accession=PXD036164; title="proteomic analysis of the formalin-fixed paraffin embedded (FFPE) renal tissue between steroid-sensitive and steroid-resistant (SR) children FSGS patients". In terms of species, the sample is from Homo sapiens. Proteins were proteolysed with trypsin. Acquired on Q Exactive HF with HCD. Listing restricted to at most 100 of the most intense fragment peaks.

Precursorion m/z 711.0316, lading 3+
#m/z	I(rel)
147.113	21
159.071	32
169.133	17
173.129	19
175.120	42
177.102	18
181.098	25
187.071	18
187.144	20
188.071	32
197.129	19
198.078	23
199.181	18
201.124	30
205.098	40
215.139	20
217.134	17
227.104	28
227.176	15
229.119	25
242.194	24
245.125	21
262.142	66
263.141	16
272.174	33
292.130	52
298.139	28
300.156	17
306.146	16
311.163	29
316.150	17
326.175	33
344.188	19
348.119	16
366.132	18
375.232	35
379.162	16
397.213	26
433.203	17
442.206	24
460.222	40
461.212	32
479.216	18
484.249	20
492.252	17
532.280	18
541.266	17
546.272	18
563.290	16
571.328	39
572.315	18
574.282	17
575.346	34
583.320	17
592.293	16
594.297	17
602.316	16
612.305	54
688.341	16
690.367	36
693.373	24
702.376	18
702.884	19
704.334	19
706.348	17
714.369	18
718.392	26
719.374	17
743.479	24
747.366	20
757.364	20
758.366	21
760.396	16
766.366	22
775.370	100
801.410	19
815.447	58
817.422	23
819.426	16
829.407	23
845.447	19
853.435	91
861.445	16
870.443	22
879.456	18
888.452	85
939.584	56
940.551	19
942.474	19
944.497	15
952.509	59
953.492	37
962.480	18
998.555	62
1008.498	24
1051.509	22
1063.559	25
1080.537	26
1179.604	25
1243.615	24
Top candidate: APEVSQYIYQVYDSILKN[Deamidated], probability 99%
Calculated mass: 2130.0521 Da; Explained intensity: 35%; Backbone bonds with an ion: 13 of 17; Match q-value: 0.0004; Taxon: Homo sapiens
Fragment ions:
775.370	b7
853.435	y7
888.452	b8
262.142	y2
952.509	y8
612.305	b6
690.367	y6
375.232	y3
575.346	y5
326.175	int. PEV
298.139	b3
397.213	b4
1063.559	y9-NH3
1243.615	y10
1051.509	b9
870.443	b8-H2O
484.249	b5
757.364	b7-H2O
704.334	int. PEVSQY
532.280	y9-NH3++
479.216	int. YDSI
366.132	int. YDS
541.266	int. PEVSQ
594.297	b6-H2O
492.252	int. SQYI
760.396	y12++
379.162	int. SQY